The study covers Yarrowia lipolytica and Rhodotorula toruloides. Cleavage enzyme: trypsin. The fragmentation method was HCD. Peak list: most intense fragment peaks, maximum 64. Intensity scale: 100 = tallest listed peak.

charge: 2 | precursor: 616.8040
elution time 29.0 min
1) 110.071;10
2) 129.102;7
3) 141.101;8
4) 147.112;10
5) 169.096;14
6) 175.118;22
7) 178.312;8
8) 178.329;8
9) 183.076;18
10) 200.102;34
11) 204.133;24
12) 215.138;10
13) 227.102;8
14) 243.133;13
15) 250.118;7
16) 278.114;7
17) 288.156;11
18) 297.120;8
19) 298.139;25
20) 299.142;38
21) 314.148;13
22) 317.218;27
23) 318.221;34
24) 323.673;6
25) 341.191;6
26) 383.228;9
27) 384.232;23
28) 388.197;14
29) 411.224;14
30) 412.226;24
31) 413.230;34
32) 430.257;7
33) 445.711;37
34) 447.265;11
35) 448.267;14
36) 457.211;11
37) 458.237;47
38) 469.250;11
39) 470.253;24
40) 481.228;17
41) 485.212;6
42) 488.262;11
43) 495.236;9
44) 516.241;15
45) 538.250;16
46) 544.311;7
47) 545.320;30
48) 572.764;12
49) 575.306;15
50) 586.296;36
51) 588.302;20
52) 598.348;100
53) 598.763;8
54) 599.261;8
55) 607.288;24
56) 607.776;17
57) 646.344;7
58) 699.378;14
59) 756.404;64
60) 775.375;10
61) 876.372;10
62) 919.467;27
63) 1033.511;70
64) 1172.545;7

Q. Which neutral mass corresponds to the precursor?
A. That works out to 1231.593 Da: (m/z − 1.00728) × 2.

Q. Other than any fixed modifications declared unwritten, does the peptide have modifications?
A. No, nothing to report.

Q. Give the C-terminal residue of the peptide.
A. Arginine, written R.

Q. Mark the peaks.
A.
| m/z | ion |
|---|---|
| 175.12 | y1 +R |
| 458.24 | y4 +PAD |
| 586.30 | y5 +Q |
| 699.38 | y6 +I |
| 756.40 | y7 +G |
| 919.47 | y8 +Y |
| 1033.51 | y9 +N |
| 200.10 | b2 +AQ |
| 314.15 | b3 +N |
| 775.38 | b7 |
| 341.19 | y6-18^2 |
| 183.08 | b2-17 |
| 297.12 | b3-17 |

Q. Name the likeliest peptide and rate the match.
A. AQNYGIQPADR
Probability correct: 0.99
Other candidates: none close

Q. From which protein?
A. Ubiquitin-activating enzyme E1 1 (Rt10032_c19g6147, A0A511KP31, Rhodotorula toruloides), residues 836 to 846 (shared; other genes: 2).

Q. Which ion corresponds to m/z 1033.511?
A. Ion: y9. m/z: 1033.511. Corresponds to the last 9 residues (NYGIQPADR), charge 1+.